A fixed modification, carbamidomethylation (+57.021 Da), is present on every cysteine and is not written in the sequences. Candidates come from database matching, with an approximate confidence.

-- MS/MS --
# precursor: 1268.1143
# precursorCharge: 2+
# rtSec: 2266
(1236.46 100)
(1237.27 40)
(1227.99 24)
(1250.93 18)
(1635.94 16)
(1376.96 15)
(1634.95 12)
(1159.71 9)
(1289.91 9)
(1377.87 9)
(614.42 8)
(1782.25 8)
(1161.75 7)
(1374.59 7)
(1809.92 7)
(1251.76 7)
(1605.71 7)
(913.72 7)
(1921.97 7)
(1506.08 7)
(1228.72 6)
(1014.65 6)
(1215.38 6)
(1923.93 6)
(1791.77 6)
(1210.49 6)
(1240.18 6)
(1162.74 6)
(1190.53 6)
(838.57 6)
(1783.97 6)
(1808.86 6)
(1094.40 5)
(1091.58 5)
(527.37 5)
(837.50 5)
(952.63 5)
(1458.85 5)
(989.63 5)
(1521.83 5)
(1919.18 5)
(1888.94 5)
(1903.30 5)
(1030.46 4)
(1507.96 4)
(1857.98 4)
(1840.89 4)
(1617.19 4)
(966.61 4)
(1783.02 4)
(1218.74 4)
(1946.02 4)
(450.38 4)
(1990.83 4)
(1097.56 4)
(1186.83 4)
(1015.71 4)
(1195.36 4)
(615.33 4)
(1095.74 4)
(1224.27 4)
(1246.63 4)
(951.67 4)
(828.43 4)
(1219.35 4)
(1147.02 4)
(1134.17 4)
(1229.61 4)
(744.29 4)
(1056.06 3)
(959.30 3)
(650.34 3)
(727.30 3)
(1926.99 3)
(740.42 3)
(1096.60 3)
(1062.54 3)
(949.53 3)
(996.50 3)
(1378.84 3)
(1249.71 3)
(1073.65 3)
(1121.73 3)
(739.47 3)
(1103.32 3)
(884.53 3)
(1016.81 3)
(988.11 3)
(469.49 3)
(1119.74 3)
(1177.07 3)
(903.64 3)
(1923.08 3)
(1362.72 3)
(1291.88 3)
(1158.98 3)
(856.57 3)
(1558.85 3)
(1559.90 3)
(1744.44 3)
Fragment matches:
- y5+, 527.37
- y6+ +S, 614.42
- y8+ +EI, 856.57
- y9+ +G, 913.72
- y10+ +T, 1014.65
- y11+ +F, 1161.75
- y13+ +GA, 1289.91
- y14+ +S, 1376.96
- y16+ +EE, 1634.95
- y18+ +HF, 1919.18
- b9+, 1030.46
- b10+ +E, 1159.71
- b11+ +S, 1246.63
- b13+ +GA, 1374.59
- b14+ +F, 1521.83
- b17+ +TGE, 1808.86
- b18+ +I, 1921.97
- y8-H2O+, 838.57
- b8-NH3+, 884.53
- b11-H2O+, 1228.72
- b15-NH3+, 1605.71
- y6+ iso1, 615.33
- y10+ iso1, 1015.71
- y11+ iso1, 1162.74
- y14+ iso1, 1377.87
- b17+ iso1, 1809.92
- b18+ iso1, 1923.08
Match: VGAQNM[Oxidation]HFEESGAFTGEISPVALK
Probability: 0.99
Other possibilities: nothing close
Elemental formula: C111H171N29O37S; Precursor mass error: +1.1 ppm; Intensity explained: 27%; Cleavages seen: 12 of 23; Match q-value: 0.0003; Source protein: Triosephosphate isomerase (tpiA, P27876); Precursor neutral mass: 2534.214 Da; Residues the ladder does not order: V1-M6, H7-F8, G12-A13, P20-K24

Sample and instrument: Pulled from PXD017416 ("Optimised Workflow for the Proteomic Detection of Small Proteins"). Sample species: Bacillus subtilis subsp. subtilis str. 168. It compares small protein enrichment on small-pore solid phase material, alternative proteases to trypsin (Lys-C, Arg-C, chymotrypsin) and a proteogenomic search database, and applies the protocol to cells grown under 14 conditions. Sample details: strain: 168 trp+; material: cells (intracellular proteins); extract: Lys-C digest; method: LTQ Orbitrap Elite, CID. Cleaved with trypsin. Fragmentation was carried out by CID. Fragment m/z values are accurate only to about 0.5.